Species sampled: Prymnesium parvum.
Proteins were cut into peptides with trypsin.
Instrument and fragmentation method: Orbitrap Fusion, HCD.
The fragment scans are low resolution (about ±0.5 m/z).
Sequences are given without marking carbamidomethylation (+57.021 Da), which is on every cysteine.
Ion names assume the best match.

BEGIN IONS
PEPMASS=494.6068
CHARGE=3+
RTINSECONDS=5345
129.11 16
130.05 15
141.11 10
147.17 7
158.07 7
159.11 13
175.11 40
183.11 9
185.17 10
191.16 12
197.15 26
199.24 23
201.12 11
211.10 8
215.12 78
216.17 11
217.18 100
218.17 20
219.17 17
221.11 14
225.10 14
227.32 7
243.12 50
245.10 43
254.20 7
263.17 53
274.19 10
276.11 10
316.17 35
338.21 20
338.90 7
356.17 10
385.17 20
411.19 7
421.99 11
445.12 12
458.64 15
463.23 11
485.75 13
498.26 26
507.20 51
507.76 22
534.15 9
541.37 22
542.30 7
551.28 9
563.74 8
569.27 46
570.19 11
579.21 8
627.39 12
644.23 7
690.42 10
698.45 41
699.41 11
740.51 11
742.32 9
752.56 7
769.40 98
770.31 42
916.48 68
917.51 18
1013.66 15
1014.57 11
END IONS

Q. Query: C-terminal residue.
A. Arginine, written R.

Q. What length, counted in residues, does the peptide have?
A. A total of 13 residues.

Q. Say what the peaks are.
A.
* 175.11 = y1 +R
* 274.19 = y2 +V
* 411.19 = y3 +H
* 498.26 = y4 +S
* 569.27 = y5 +A
* 698.45 = y6 +E
* 769.40 = y7 +A
* 385.17 = y7^2
* 916.48 = y8 +F
* 458.64 = y8^2
* 1013.66 = y9 +P
* 507.20 = y9^2
* 338.90 = y9^3
* 563.74 = y10^2 +L
* 243.12 = b2 +EL
* 356.17 = b3 +L
* 158.07 = y1-NH3
* 551.28 = y5-H2O
* 225.10 = b2-H2O
* 338.21 = b3-H2O
* 215.12 = a2
* 570.19 = y5 iso1
* 699.41 = y6 iso1
* 770.31 = y7 iso1
* 917.51 = y8 iso1
* 1014.57 = y9 iso1

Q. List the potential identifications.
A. {"ELLLPFAEASHVR": "99%"}

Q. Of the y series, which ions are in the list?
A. y1, y2, y3, y4, y5, y6, y7, y8, y9 and y10.